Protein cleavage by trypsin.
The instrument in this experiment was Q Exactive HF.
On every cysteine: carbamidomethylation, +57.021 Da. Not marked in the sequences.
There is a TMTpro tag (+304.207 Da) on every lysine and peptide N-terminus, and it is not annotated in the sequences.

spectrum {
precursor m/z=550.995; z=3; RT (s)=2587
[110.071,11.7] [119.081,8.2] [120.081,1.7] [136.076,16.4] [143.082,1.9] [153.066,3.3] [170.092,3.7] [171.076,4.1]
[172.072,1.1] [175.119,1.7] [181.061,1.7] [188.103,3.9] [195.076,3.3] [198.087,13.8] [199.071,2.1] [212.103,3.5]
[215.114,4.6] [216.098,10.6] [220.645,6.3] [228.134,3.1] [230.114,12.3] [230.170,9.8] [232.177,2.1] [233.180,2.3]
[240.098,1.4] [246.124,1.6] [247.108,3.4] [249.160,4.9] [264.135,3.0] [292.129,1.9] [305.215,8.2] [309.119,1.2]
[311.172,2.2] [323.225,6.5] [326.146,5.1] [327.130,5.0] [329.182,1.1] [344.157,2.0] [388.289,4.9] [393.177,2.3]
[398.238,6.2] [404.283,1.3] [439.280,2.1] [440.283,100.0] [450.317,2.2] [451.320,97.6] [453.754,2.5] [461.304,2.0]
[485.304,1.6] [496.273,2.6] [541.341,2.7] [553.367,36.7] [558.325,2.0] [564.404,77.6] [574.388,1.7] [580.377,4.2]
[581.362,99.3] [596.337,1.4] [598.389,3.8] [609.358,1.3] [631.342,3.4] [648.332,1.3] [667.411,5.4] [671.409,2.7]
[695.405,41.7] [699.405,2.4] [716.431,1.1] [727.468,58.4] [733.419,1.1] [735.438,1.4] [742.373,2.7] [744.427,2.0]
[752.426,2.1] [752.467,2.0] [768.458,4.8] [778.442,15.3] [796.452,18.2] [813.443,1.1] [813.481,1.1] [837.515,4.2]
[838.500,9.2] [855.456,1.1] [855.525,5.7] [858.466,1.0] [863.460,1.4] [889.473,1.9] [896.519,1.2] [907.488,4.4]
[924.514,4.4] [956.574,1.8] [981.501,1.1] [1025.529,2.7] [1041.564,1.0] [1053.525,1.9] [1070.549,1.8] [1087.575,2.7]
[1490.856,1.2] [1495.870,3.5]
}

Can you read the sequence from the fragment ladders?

The precursor's neutral mass is 1649.963 Da, given m/z 550.995 and charge 3+.

y-ion ladder, read starting at the C-terminus, from H2O plus a proton (19.018):
y1 451.320: +432.302 = K(+304.21)
y2 564.404: +113.084 = L/I
y3 727.468: +163.064 = Y
y4 855.525: +128.057 = Q
y5 956.574: +101.049 = T
From the last y ion to the intact peptide (MH+): 694.40 = a stretch that the mass alone does not identify

b series, N-terminal residue first, counted from a proton (1.007):
b2 581.362: +580.355 = tentatively L/I + Y, after taking off the terminal +304.21, order unknown
b3 695.405: +114.043 = N
b4 796.452: +101.047 = T
b5 924.514: +128.062 = Q
b6 1087.575: +163.061 = Y
Gap between the last b ion and the whole peptide (MH+, less water): 545.38 = tentatively K(+304.21) + L/I, order unknown

What the steps support is <gap 580.355>NTQYLK; they leave the rest open. I and L are not distinguished.

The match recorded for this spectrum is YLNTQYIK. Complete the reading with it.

580.355 Da is [TMTpro]-YL, whose residues add up to 580.355.
Whole peptide: calculated 1649.964 Da, measured 1649.963.

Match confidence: 99%
Interpreted peaks:
| m/z | ion |
|---|---|
| 451.32 | y1 |
| 564.40 | y2 |
| 727.47 | y3 |
| 855.53 | y4 |
| 956.57 | y5 |
| 581.36 | b2 |
| 695.41 | b3 |
| 796.45 | b4 |
| 924.51 | b5 |
| 1087.58 | b6 |
| 837.52 | y4-H2O |
| 838.50 | y4-NH3 |
| 778.44 | b4-H2O |
| 907.49 | b5-NH3 |
| 1070.55 | b6-NH3 |
| 440.28 | a1 |
| 553.37 | a2 |
| 667.41 | a3 |
| 768.46 | a4 |
| 896.52 | a5 |
| 188.10 | NT-CO internal |
| 198.09 | NT-H2O internal |
| 212.10 | TQ-H2O internal |
| 216.10 | NT internal |
| 228.13 | LN internal |
| 230.11 | TQ internal |
| 264.14 | QY-CO internal |
| 292.13 | QY internal |
| 311.17 | LNT-H2O internal |
| 326.15 | NTQ-H2O internal |
| 329.18 | LNT internal |
| 344.16 | NTQ internal |
| 393.18 | TQY internal |
| 136.08 | immonium Y |
| 305.22 | whole tag |